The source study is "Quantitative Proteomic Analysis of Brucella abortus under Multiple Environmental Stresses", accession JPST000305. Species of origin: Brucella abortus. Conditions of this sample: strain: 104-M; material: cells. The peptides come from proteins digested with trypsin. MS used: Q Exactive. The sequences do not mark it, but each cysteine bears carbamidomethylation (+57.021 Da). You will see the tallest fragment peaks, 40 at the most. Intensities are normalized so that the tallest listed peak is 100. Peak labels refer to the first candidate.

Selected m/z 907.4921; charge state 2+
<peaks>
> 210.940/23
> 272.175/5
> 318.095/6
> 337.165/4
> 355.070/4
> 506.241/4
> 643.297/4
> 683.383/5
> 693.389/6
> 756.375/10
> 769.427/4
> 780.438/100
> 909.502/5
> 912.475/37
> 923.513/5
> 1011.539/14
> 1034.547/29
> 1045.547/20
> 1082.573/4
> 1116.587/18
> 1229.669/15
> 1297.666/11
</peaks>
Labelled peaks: y7 at 683.383 | y8 at 780.438 | y10 at 1045.547 | y11 at 1116.587 | y12 at 1229.669 | y14^2+ at 693.389 | b7 at 769.427 | b9 at 1034.547 | a2 at 272.175
Candidate: WLEGVIAHQPPPAVSGR [90%]
Elemental formula: C83H128N24O22
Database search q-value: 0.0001
Protein: GTPase Der (der, Q57EY6)
Order taken from the database: W1-E3, G4-V5, H8-Q9, P11-R17